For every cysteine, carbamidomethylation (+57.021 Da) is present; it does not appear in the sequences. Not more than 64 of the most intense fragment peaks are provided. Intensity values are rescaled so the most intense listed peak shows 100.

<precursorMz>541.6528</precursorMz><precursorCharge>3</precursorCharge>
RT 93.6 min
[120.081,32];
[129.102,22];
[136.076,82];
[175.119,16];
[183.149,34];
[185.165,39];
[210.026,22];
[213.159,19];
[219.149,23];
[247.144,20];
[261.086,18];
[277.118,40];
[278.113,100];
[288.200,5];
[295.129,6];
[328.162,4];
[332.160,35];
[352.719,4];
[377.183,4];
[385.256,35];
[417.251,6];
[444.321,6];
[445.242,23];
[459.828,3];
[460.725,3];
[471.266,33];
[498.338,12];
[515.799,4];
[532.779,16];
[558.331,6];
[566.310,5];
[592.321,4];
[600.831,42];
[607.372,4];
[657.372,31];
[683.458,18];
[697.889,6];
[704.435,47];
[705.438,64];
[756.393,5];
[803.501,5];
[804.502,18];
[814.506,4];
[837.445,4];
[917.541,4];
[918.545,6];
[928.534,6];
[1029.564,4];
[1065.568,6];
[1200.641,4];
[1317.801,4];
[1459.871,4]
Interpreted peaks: [(175.119, "y1"), (185.165, "a2"), (213.159, "b2"), (288.200, "y2"), (385.256, "y3"), (498.338, "y4"), (592.321, "y11-NH3^2"), (600.831, "y11^2"), (657.372, "y12^2"), (683.458, "y6"), (814.506, "y7"), (928.534, "y8"), (1200.641, "y11")]
Possible identities:
- VLPLGNTNMGKLPIR (prob. 99%)
Mods: none
Elemental formula: C72H127N21O19S
Theoretical neutral mass: 1621.9338 Da
Intensity explained: 24%
Bond coverage: 10 of 14
From protein: Probable actin-related protein 2/3 complex subunit 3 (arx-5, Q9XWV3)
Organism: Caenorhabditis elegans
Measured neutral mass: 1621.937 Da

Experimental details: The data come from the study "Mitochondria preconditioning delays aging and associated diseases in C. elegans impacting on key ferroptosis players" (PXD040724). Sampled organism(s): Caenorhabditis elegans. Experimental condition: material: whole worms; extract: tryptic digest of worm lysate. Digestion of the proteins employed trypsin. Note that the instrument was Q Exactive.